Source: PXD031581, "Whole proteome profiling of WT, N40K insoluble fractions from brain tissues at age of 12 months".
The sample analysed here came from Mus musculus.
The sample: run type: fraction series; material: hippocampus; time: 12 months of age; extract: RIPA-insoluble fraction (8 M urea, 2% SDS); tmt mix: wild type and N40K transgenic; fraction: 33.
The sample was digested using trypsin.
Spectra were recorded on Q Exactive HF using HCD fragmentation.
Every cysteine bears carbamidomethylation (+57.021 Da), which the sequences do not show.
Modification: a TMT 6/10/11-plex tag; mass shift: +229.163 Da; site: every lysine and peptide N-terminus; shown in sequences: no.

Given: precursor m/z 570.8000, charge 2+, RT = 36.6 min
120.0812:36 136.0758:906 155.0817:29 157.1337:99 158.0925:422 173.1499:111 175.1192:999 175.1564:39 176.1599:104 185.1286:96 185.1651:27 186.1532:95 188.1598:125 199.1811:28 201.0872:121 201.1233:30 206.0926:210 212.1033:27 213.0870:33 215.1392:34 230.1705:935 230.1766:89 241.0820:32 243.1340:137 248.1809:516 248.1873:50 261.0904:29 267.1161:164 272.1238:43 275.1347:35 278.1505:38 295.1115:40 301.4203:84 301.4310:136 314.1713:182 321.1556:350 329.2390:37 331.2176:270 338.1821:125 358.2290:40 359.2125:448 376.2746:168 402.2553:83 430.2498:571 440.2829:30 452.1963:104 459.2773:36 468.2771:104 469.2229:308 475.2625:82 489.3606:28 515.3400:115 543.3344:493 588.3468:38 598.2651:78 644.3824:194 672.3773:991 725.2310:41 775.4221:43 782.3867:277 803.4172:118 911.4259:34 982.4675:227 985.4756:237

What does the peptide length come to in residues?
Its length is 7 residues.

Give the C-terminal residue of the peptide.
Arginine, symbol R.

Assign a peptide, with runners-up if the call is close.
* EALEMYR | 99%

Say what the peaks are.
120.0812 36 none
136.0758 906 Y immonium
155.0817 29 none
157.1337 99 internal AL-CO
158.0925 422 y1-NH3
173.1499 111 none
175.1192 999 y1
175.1564 39 none
176.1599 104 none
185.1286 96 internal AL
185.1651 27 none
186.1532 95 none
188.1598 125 none
199.1811 28 none
201.0872 121 none
201.1233 30 none
206.0926 210 none
212.1033 27 none
213.0870 33 none
215.1392 34 internal LE-CO
230.1705 935 whole tag
230.1766 89 none
241.0820 32 none
243.1340 137 internal LE
248.1809 516 none
248.1873 50 none
261.0904 29 internal EM
267.1161 164 internal MY-CO
272.1238 43 none
275.1347 35 none
278.1505 38 none
295.1115 40 internal MY
301.4203 84 none
301.4310 136 none
314.1713 182 internal ALE
321.1556 350 y2-NH3
329.2390 37 none
331.2176 270 a1
338.1821 125 y2
358.2290 40 none
359.2125 448 b1
376.2746 168 none
402.2553 83 a2
430.2498 571 b2
440.2829 30 none
452.1963 104 y3-NH3
459.2773 36 none
468.2771 104 none
469.2229 308 y3
475.2625 82 none
489.3606 28 none
515.3400 115 a3
543.3344 493 b3
588.3468 38 none
598.2651 78 y4
644.3824 194 a4
672.3773 991 b4
725.2310 41 none
775.4221 43 a5
782.3867 277 y6
803.4172 118 b5
911.4259 34 none
982.4675 227 none
985.4756 237 none

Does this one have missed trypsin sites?
No missed sites.

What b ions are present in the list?
b1, b2, b3, b4 and b5.

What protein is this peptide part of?
Diacylglycerol kinase zeta (Dgkz, Q80UP3), residues 336 to 342.